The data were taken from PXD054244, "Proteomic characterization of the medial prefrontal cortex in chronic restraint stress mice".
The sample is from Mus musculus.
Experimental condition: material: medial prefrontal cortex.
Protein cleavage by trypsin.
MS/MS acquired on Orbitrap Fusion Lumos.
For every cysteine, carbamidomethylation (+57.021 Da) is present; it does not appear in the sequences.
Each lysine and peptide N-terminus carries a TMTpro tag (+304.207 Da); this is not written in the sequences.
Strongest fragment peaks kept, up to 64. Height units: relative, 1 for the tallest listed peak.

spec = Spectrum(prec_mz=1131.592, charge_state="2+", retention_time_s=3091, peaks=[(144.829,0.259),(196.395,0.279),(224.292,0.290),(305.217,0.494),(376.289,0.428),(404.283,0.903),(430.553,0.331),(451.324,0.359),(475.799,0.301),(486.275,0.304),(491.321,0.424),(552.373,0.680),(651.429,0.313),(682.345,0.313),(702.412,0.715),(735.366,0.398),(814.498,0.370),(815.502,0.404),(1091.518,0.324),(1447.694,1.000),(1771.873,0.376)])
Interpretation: VSPNLPCVVQEGAMVMAR
Match probability: 0.90
Formula: C90[13C]7H165N25[15N]2O28S3; Share of listed intensity explained: 55%; Cleavages seen: 5 of 17; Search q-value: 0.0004; Protein match: Pyrroline-5-carboxylate reductase 3 (Pycr3, Q9DCC4)
Marked peaks:
305.217 → cleaved tag
376.289 → a1
404.283 → b1
491.321 → b2
702.412 → b4
735.366 → y7
815.502 → b5
1447.694 → y13
1771.873 → y16